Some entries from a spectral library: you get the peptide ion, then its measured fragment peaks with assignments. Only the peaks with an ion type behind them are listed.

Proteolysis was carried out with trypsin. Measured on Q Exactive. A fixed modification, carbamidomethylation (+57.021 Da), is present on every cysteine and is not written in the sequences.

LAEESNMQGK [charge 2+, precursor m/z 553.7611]
102.06 27 imm E
129.10 34 y1-H2O
130.09 17 y1-NH3
147.11 16 y1
157.13 100 a2
173.09 11 int. AE-CO
185.13 76 b2
201.09 12 int. AE
204.13 40 y2
314.18 21 y3-H2O
315.17 50 y3-NH3
332.19 37 y3
333.12 9 int. SNM
664.30 51 y6
793.35 25 y7
922.38 27 y8
993.43 21 y9
How sure: 99%

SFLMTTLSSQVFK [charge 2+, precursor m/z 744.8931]
104.05 5 imm M
120.08 30 imm F
129.10 28 y1-H2O
130.09 7 y1-NH3
147.11 14 y1
173.13 5 int. LS-CO
183.11 6 int. LS-H2O
187.14 9 int. TL-CO
197.13 5 int. TL-H2O
200.14 25 int. QV-CO
201.12 10 int. LS
207.11 92 a2
215.14 8 int. TL
216.10 5 int. SQ
217.14 9 int. LM-CO
228.13 10 int. QV
233.09 7 int. MT
235.11 100 b2
245.13 5 int. LM
294.18 18 y2
303.13 7 int. SSQ
348.19 45 b3
393.25 13 y3
402.20 7 int. SSQV
504.28 5 y4-NH3
521.31 7 y4
608.34 20 y5
695.37 54 y6
808.46 35 y7
909.51 41 y8
992.54 6 y9-H2O
1010.55 94 y9
1123.59 6 y10-H2O
1141.60 54 y10
1254.67 17 y11
How sure: 99%